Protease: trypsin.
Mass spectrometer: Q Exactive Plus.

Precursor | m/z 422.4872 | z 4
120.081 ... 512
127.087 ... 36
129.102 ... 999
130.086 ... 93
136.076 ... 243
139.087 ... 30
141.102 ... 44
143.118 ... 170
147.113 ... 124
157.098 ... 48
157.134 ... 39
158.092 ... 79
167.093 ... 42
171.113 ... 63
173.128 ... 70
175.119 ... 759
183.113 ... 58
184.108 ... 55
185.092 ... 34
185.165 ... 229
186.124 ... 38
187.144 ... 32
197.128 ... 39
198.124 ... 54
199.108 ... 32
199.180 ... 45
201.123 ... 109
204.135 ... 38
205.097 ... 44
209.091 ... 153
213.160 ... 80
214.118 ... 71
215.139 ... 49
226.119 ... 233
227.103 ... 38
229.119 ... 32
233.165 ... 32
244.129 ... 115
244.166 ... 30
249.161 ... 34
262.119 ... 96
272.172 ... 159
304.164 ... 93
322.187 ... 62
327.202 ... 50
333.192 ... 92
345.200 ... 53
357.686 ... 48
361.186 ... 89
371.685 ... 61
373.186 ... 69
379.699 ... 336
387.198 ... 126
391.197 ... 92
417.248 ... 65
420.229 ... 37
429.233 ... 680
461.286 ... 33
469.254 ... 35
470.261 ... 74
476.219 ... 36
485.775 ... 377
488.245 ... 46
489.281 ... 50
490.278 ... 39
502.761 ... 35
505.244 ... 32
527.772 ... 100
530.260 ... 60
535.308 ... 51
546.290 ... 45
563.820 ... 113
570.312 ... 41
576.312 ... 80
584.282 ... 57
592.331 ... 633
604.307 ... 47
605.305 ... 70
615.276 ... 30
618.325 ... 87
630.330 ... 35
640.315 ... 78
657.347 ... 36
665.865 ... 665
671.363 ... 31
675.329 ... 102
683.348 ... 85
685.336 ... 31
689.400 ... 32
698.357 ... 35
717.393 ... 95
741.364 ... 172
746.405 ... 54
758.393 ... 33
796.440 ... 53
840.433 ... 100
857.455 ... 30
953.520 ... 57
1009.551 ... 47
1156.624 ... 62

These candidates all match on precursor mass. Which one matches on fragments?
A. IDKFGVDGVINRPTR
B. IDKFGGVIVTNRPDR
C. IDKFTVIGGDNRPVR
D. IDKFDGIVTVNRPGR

B: IDKFGGVIVTNRPDR. Matches (b and y ions) = 6 for A, 15 for B, 5 for C and 4 for D.

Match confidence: 0.99
Peak labels:
120.081 → F immonium
129.102 → int(GV-CO)
157.098 → int(GV)
158.092 → y1-NH3
175.119 → y1
185.165 → int(VI-CO)
201.123 → a2
205.097 → int(FG)
213.160 → int(VI)
214.118 → int(GGV)
229.119 → b2
244.129 → b4-NH3++
262.119 → int(FGG)
327.202 → int(GGVI)
333.192 → int(KFG)
361.186 → int(FGGV)
379.699 → y6++
387.198 → y3
391.197 → int(DKF)
420.229 → y7-H2O++
429.233 → y7++
469.254 → int(TNRP)
485.775 → y8++
535.308 → y9++
563.820 → y10++
592.331 → y11++
618.325 → b6
640.315 → y5-NH3
657.347 → y5
665.865 → y12++
689.400 → a7
717.393 → b7
741.364 → y6-NH3
758.393 → y6
840.433 → y7-NH3
857.455 → y7
953.520 → y8-NH3